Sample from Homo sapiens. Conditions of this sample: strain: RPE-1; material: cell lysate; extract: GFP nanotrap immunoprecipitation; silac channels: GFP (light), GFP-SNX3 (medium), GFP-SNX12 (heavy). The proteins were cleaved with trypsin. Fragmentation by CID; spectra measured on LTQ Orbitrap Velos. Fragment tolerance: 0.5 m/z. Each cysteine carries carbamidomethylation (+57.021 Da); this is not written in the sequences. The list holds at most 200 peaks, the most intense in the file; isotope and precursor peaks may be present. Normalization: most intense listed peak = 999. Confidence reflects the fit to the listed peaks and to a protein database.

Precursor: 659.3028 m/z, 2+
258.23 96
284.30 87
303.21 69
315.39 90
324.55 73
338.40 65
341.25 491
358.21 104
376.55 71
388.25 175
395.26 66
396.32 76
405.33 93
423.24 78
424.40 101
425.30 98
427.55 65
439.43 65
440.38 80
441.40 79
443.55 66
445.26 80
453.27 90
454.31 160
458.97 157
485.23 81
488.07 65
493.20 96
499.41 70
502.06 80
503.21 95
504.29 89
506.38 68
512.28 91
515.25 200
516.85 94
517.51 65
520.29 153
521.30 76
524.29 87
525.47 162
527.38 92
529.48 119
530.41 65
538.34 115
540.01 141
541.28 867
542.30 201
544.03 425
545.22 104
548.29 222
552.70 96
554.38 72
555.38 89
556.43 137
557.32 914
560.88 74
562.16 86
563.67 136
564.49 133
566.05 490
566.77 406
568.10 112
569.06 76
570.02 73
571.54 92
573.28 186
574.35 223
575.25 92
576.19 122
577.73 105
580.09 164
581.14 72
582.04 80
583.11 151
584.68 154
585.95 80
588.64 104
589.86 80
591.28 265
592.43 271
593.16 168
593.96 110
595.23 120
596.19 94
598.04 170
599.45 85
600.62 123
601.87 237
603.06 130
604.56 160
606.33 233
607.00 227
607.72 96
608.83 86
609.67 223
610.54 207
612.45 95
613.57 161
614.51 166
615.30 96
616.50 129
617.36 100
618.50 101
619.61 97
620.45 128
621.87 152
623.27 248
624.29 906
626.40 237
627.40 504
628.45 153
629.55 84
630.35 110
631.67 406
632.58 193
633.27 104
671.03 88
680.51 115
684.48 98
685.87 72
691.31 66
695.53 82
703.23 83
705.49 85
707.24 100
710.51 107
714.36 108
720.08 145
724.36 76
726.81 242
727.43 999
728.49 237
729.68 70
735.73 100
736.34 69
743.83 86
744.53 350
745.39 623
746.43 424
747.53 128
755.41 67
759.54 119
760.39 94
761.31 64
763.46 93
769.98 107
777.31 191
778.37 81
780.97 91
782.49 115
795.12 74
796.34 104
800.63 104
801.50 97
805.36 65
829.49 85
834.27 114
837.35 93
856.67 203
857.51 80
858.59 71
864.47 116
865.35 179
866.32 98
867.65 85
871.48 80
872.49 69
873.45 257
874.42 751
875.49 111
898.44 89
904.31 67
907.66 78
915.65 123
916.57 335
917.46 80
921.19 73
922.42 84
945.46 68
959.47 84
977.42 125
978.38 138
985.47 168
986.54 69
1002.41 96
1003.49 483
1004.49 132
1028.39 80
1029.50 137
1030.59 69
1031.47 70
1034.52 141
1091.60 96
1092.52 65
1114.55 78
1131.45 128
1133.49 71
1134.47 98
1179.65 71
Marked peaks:
284.30: y2
341.25: y3
454.31: y4
541.28: y5
727.43: y7
874.42: y8
1003.49: y9
1131.45: y10
591.28: b5
777.31: b7
977.42: b9
1034.52: b10
1133.49: b11
1114.55: y10-NH3
542.30: y5 M+1
728.49: y7 M+1
778.37: b7 M+1
875.49: y8 M+1
1004.49: y9 M+1
Candidates, best first:
1) DAQEM[Oxidation]ADSLGVR[Label:13C(6)15N(4)], 99%
Monoisotopic mass: 1316.5906 Da | Explained intensity: 19% | Cleavages seen: 9 of 11 | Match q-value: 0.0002 | Neutral mass: 1316.591 Da | Stretches of unproven order: D1-A2, A6-D7